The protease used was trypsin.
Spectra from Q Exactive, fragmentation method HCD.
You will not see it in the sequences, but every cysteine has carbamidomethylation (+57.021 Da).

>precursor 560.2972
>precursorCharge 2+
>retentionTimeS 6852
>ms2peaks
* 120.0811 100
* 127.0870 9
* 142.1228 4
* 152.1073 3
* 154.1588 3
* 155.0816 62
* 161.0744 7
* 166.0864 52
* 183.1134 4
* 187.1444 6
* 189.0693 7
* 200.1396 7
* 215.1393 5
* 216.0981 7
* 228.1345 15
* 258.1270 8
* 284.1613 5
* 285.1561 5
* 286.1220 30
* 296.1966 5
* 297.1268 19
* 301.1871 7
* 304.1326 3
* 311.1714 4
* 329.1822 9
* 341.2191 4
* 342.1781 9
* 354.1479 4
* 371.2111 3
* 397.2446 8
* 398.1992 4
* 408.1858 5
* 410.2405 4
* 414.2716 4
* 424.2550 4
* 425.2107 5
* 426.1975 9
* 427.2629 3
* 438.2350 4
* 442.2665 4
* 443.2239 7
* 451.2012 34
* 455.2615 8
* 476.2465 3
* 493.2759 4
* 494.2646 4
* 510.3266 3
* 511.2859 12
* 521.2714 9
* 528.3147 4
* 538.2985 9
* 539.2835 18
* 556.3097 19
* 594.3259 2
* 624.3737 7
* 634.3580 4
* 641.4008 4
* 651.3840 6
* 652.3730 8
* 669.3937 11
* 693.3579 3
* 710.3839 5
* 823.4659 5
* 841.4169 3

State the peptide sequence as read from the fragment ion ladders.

Precursor: m/z 560.2972; charge: 2+; neutral mass: 1118.580 Da.

The y series is read from the C-terminus and starts from water plus a proton (19.018):
y1 166.0864: +147.0686 = F
y2 297.1268: +131.0404 = M
y3 354.1479: +57.0211 = G
y4 451.2012: +97.0533 = P
The last y ion falls 668.39 short of MH+, which corresponds to an unread stretch

b series, reading in from the N-terminus, initial value a proton (1.007):
b2 215.1393: +214.1320 = a gap that may be L/I + T (this step gives no order)
b ion 329.1822: +114.0429 = tentatively N, or G + G
b ion 442.2665: +113.0843 = L/I
b ion 556.3097: +114.0432 = N
b ion 669.3937: +113.0840 = L/I
b ion 823.4659: +154.0722 = a gap that may be G + P (this step gives no order)
From the end of the b ladder to the whole peptide (MH+, less water): 278.11 = a gap that may be F + M (this step gives no order)

Putting the steps together: (214.1320 Da)(114.0429 Da)LNLPGMF. This is not a full sequence. L stands for leucine or isoleucine, which have the same mass.

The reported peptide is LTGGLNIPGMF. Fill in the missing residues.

- LT: calculated 214.132, observed 214.1320
- GG: calculated 114.043, observed 114.0429
The peptide's calculated mass is 1118.579 Da.

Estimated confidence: firm, 99%
Matched peaks:
120.0811: immonium F
155.0816: internal-PG
166.0864: y1
451.2012: y4
286.1220: internal-PGM
297.1268: y2
556.3097: b6
539.2835: b6-NH3
228.1345: internal-LN
669.3937: b7
538.2985: b6-H2O
329.1822: b4
342.1781: internal-GGLN
127.0870: internal-PG-CO
652.3730: b7-NH3
189.0693: internal-GM
161.0744: internal-GM-CO
301.1871: a4
200.1396: internal-LN-CO
216.0981: internal-TGG
651.3840: b7-H2O
187.1444: a2
215.1393: b2
285.1561: internal-GLN
823.4659: b9
341.2191: internal-LNI
442.2665: b5
641.4008: a7
354.1479: y3
528.3147: a6
414.2716: a5
424.2550: b5-H2O
311.1714: b4-H2O